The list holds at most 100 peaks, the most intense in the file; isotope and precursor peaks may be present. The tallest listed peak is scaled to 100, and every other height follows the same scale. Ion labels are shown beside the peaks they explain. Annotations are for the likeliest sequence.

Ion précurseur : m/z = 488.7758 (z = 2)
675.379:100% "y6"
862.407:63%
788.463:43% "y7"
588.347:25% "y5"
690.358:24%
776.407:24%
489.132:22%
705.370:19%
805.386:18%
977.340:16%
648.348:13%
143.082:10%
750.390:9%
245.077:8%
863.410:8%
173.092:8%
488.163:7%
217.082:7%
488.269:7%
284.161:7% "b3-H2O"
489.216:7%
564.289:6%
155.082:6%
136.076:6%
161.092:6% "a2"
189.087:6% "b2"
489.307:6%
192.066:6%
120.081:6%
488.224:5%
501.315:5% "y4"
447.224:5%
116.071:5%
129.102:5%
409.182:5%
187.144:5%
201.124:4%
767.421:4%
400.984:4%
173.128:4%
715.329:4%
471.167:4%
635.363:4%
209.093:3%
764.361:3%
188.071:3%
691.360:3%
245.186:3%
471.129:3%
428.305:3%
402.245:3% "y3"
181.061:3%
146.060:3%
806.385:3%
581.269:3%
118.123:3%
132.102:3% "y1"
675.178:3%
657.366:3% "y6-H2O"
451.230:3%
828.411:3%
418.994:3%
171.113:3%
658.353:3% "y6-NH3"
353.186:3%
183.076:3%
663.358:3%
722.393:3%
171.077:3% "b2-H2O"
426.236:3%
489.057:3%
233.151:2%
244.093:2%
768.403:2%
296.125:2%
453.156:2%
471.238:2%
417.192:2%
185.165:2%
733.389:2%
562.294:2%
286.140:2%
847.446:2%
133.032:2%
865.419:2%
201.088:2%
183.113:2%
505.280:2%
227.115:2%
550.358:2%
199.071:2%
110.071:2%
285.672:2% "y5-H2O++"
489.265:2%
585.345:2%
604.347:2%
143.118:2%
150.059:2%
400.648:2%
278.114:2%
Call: STISSVRNL (secure)
Elemental formula: C40H73N13O15
Mass error: +2.2 ppm
Explained intensity: 30%
Backbone bonds with an ion: 6 of 8
From protein: Desmoplakin (DSP, P15924)
Protein's organism: Homo sapiens
Precursor neutral mass: 975.537 Da
Order not fixed by the main ion series: S1-T2, R7-N8

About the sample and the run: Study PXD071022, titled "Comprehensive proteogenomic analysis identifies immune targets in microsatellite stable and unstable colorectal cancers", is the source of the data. The sample was obtained from Homo sapiens. Sample details: material: primary tumor tissue (large intestine); clinical group: colorectal adenocarcinoma; extract: HLA class I peptides (W6/32 immunoprecipitation). These are peptides measured without any protease digest. Data acquired on Orbitrap Ascend.